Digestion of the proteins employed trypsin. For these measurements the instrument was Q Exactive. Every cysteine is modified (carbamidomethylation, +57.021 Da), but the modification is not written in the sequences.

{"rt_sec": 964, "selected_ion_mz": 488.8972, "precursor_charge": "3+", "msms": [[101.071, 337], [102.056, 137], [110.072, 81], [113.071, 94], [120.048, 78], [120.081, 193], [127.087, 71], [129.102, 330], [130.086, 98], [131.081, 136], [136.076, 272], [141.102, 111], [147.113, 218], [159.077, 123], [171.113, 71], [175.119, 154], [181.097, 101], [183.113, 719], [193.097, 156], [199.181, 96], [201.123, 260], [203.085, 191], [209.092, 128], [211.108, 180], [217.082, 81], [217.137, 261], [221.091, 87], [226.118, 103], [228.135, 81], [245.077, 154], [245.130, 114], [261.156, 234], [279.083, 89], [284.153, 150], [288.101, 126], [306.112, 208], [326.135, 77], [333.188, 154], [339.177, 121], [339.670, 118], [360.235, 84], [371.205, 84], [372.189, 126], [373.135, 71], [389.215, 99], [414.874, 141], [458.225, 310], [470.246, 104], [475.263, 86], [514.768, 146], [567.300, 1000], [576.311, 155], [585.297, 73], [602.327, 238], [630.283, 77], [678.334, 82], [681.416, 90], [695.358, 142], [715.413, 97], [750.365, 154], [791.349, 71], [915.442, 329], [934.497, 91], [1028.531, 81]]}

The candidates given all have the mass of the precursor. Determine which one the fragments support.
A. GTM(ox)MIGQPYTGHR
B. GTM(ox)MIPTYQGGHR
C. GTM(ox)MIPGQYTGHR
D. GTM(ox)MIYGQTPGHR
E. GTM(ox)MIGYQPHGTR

Option E, GTM(ox)MIGYQPHGTR. b and y ion matches: 8 for A, 7 for B, 8 for C, 10 for D and 12 for E.

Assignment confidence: high
Peak annotations: y5 at 567.30 | immonium Q at 101.07 | y8 at 915.44 | y8^2 at 458.23 | immonium Y at 136.08 | b3 at 306.11 | y1 at 175.12 | y3 at 333.19 | y5^2 at 284.15 | y9^2 at 514.77 | y6 at 695.36 | a2 at 131.08 | b3-H2O at 288.10 | b2 at 159.08 | y6-H2O^2 at 339.18 | y6-NH3^2 at 339.67 | y4 at 470.25 | y6-NH3 at 678.33 | y9 at 1028.53 | immonium H at 110.07